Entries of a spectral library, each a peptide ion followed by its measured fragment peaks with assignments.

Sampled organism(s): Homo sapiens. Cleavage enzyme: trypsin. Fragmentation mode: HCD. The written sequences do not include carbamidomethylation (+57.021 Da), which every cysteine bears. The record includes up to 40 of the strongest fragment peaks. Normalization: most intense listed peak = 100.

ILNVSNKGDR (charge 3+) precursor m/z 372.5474
(102.056 m/z, 4)
(110.072 m/z, 11)
(120.082 m/z, 9)
(126.056 m/z, 17)
(129.104 m/z, 4)
(141.103 m/z, 6)
(154.051 m/z, 19)
(169.099 m/z, 7)
(171.078 m/z, 18)
(175.121 m/z, 16) = y1
(183.114 m/z, 8)
(185.129 m/z, 31)
(186.125 m/z, 29)
(189.089 m/z, 60)
(199.183 m/z, 23) = a2
(214.120 m/z, 8)
(217.084 m/z, 27)
(228.136 m/z, 20)
(280.190 m/z, 8)
(285.012 m/z, 6)
(298.213 m/z, 18)
(338.676 m/z, 11) = y6++
(346.128 m/z, 7)
(347.172 m/z, 15) = y3
(356.073 m/z, 6)
(388.210 m/z, 11) = y7++
(393.202 m/z, 13)
(397.284 m/z, 22)
(436.718 m/z, 9) = y8-NH3++
(445.230 m/z, 21) = y8++
(475.270 m/z, 6) = y4
(501.773 m/z, 22) = y9++
(508.316 m/z, 8)
(526.327 m/z, 100)
(589.309 m/z, 12) = y5
(637.354 m/z, 7)
(655.373 m/z, 8)
(659.318 m/z, 3) = y6-NH3
(676.343 m/z, 56) = y6
(775.414 m/z, 17) = y7
Confidence: 99%

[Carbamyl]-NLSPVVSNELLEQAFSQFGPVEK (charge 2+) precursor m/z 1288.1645
(115.050 m/z, 13)
(120.081 m/z, 24) = Imm-F
(129.102 m/z, 16) = y1-H2O
(147.113 m/z, 15) = y1
(158.056 m/z, 34) = b1
(159.091 m/z, 14)
(169.134 m/z, 35) = internal-PV-CO
(197.128 m/z, 48) = internal-PV
(228.133 m/z, 13)
(258.144 m/z, 21) = y2-H2O
(271.140 m/z, 67) = b2
(276.156 m/z, 24) = y2
(284.160 m/z, 18) = internal-SPV
(296.197 m/z, 44) = internal-PVV
(330.176 m/z, 13) = a3
(340.161 m/z, 28) = b3-H2O
(358.172 m/z, 74) = b3
(383.230 m/z, 23) = internal-SPVV
(437.214 m/z, 17) = b4-H2O
(455.224 m/z, 15) = b4
(472.277 m/z, 55) = y4
(529.298 m/z, 100) = y5
(554.294 m/z, 46) = b5
(626.311 m/z, 23) = internal-PVVSNE
(653.364 m/z, 23) = b6
(676.367 m/z, 60) = y6
(739.396 m/z, 24)
(804.424 m/z, 20) = y7
(852.484 m/z, 13)
(891.458 m/z, 63) = y8
(983.484 m/z, 25) = b9
(1017.029 m/z, 22)
(1038.523 m/z, 46) = y9
(1109.565 m/z, 55) = y10
(1220.591 m/z, 14) = y11-NH3
(1237.622 m/z, 30) = y11
(1366.666 m/z, 43) = y12
(1479.746 m/z, 26) = y13
(1592.831 m/z, 14) = y14
(1922.973 m/z, 13)
Confidence: 99%

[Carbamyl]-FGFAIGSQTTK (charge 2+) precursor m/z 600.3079
(101.071 m/z, 14) = Imm-Q
(110.072 m/z, 8)
(120.081 m/z, 100) = Imm-F
(129.102 m/z, 11) = y1-H2O
(130.086 m/z, 6) = y1-NH3
(136.076 m/z, 7)
(147.113 m/z, 12) = y1
(159.092 m/z, 10)
(163.087 m/z, 31) = a1
(173.056 m/z, 8)
(175.119 m/z, 6)
(191.081 m/z, 28) = b1
(199.181 m/z, 5)
(205.097 m/z, 11) = internal-GF
(219.113 m/z, 5) = internal-FA
(244.166 m/z, 11)
(248.103 m/z, 35) = b2
(248.160 m/z, 6) = y2
(276.134 m/z, 19) = internal-GFA
(319.140 m/z, 15)
(349.208 m/z, 10) = y3
(352.165 m/z, 6)
(367.176 m/z, 18) = a3
(395.171 m/z, 35) = b3
(466.209 m/z, 17) = b4
(484.228 m/z, 5)
(509.234 m/z, 5)
(531.291 m/z, 5)
(564.299 m/z, 9) = y5
(621.320 m/z, 57) = y6
(628.365 m/z, 7)
(644.376 m/z, 6)
(670.311 m/z, 7)
(734.405 m/z, 33) = y7
(740.409 m/z, 5)
(757.458 m/z, 5)
(768.424 m/z, 35)
(805.441 m/z, 39) = y8
(815.497 m/z, 5)
(1009.532 m/z, 15) = y10
Confidence: 99%